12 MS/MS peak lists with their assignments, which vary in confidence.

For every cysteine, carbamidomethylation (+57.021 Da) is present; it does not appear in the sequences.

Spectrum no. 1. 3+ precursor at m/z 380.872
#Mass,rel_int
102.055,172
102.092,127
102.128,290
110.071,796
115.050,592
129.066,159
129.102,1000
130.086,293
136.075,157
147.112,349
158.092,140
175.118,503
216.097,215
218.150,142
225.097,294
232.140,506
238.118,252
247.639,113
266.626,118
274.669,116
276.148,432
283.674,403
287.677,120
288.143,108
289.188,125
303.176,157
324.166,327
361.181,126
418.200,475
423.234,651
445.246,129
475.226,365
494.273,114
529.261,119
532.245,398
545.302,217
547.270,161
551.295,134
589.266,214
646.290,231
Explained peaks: no assignments
Candidates, best first: none found

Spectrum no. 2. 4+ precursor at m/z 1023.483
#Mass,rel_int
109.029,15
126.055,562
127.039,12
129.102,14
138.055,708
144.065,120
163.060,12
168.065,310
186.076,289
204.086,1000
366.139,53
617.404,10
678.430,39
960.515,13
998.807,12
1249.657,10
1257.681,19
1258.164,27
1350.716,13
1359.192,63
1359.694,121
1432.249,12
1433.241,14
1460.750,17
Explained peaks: no assignments
Candidates, best first: unassigned

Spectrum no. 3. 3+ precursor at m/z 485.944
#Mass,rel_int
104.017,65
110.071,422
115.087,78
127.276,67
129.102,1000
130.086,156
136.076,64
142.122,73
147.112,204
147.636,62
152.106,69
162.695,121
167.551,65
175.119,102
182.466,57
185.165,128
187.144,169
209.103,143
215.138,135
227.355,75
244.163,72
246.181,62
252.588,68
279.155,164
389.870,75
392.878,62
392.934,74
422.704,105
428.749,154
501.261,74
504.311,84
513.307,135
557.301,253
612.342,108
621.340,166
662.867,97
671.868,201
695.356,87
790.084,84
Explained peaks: no assignments
Candidates, best first: unassigned

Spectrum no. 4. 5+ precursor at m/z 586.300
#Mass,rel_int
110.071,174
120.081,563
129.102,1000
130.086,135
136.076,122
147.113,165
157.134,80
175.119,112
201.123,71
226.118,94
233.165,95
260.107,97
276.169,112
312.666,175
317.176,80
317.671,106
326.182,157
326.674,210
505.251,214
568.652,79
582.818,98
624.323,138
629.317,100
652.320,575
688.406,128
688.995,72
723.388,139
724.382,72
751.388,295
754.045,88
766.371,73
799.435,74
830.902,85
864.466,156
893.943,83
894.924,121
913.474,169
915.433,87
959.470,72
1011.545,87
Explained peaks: no assignments
Candidates, best first: unknown

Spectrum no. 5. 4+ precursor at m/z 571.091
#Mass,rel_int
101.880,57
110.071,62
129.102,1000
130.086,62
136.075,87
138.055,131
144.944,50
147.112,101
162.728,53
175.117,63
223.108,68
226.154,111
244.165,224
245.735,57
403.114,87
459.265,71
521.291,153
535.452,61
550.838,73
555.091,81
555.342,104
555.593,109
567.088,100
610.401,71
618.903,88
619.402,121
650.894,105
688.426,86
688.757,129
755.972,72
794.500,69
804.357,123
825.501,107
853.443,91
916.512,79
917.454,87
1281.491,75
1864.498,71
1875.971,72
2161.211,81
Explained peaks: no assignments
Candidates, best first: no peptide assigned

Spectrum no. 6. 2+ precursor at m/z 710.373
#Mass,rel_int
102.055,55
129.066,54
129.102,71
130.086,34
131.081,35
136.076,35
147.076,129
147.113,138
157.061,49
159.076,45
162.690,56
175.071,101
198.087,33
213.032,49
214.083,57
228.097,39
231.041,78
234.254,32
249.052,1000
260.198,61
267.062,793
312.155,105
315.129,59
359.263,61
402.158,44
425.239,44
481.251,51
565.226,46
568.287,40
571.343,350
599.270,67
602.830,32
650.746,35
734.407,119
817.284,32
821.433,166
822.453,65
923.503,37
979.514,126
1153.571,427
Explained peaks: 147.113: y1 | 260.198: y2 | 359.263: y3 | 571.343: y5 | 129.102: y1-H2O | 130.086: y1-NH3 | 102.055: E immonium
Candidates, best first: {"KFLESEDDPVIK": 0.55, "QSANVKSCRELK": 0.20}

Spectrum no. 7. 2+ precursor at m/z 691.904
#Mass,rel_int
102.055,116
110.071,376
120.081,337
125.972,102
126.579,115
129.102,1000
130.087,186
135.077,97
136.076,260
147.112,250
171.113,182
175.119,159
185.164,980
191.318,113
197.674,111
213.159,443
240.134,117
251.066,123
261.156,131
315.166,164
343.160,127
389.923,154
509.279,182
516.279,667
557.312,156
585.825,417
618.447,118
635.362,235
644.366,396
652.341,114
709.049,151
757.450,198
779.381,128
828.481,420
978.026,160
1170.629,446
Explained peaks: no assignments
Candidates, best first: unassigned

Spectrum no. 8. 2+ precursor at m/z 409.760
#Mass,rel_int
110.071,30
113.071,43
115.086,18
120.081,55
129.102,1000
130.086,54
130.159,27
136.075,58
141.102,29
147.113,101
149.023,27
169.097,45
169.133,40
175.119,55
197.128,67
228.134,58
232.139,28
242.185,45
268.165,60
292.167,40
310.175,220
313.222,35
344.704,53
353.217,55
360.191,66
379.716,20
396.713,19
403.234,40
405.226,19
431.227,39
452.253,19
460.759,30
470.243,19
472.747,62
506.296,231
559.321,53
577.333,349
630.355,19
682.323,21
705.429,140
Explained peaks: 147.113: y1 | 310.175: y2 | 506.296: y4 | 577.333: y5 | 705.429: y6 | 353.217: y6(2+) | 242.185: b2 | 313.222: b3 | 129.102: y1-H2O | 130.086: y1-NH3 | 292.167: y2-H2O | 344.704: y6-NH3(2+) | 197.128: b4-NH3(2+) | 141.102: int AP-CO | 169.097: int AP | 268.165: int APV | 360.191: int PVY | 431.227: int APVY | 136.075: Y immonium
Candidates, best first: {"IKAPVYK": 0.80}

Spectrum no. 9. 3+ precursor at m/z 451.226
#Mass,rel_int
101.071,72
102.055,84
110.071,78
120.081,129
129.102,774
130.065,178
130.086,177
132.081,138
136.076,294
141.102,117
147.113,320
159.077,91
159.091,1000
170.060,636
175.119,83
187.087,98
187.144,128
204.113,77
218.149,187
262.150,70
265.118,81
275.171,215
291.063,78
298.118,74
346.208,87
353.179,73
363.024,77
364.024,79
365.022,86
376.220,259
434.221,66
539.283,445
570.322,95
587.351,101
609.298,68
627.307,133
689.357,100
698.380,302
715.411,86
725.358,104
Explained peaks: no assignments
Candidates, best first: unidentified

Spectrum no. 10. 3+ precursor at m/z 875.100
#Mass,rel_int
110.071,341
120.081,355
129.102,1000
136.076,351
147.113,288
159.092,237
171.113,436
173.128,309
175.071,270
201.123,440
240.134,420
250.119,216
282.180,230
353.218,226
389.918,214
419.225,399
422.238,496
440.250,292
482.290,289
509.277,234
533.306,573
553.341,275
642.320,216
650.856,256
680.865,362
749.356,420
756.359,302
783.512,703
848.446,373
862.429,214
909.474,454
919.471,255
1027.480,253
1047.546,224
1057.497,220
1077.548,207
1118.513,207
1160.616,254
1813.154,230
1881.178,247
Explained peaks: no assignments
Candidates, best first: unknown

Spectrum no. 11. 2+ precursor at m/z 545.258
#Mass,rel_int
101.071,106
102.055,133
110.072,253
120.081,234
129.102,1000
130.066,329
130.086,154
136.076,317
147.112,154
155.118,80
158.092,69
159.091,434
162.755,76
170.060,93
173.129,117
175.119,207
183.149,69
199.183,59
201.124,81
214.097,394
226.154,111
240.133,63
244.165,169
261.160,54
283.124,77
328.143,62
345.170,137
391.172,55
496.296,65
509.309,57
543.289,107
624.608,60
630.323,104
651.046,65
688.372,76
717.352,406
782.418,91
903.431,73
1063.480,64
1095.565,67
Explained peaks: 147.112: y1 | 244.165: y2 | 543.289: y6 | 630.323: y7 | 717.352: y8 | 903.431: y9 | 129.102: y1-H2O | 130.086: y1-NH3 | 226.154: y2-H2O | 345.170: a2 | 159.091: W immonium
Candidates, best first: {"WWSSGAGNPK": 0.95}
Elemental formula: C50H68N14O14 | Protein: Acyl-CoA dehydrogenase family member 11 (ACAD11, Q709F0) | Organism: Homo sapiens

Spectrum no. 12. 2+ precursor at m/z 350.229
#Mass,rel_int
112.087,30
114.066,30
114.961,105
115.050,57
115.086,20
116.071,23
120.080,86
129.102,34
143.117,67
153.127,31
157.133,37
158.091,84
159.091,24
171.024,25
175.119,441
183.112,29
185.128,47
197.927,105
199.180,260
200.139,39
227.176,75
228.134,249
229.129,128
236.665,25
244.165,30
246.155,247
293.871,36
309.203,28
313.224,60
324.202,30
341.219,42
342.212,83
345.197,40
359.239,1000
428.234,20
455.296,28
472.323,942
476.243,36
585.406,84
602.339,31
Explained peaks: 175.119: y1 | 246.155: y2 | 359.239: y3 | 472.323: y4 | 236.665: y4(2+) | 228.134: b3 | 341.219: b4 | 158.091: y1-NH3 | 229.129: y2-NH3 | 342.212: y3-NH3 | 455.296: y4-NH3 | 129.102: a2 | 200.139: a3 | 313.224: a4 | 157.133: int AL-CO | 185.128: int AL | 199.180: int LL-CO | 227.176: int LL | 112.087: R-NH3 immonium
Candidates, best first: {"GVALLAR": 0.70}

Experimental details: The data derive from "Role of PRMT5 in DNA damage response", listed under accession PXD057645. Sample: Homo sapiens. Sample details: treatment: untreated. The proteins were cleaved with trypsin. The mass spectrometer used was Orbitrap Exploris 240, with HCD as the fragmentation method.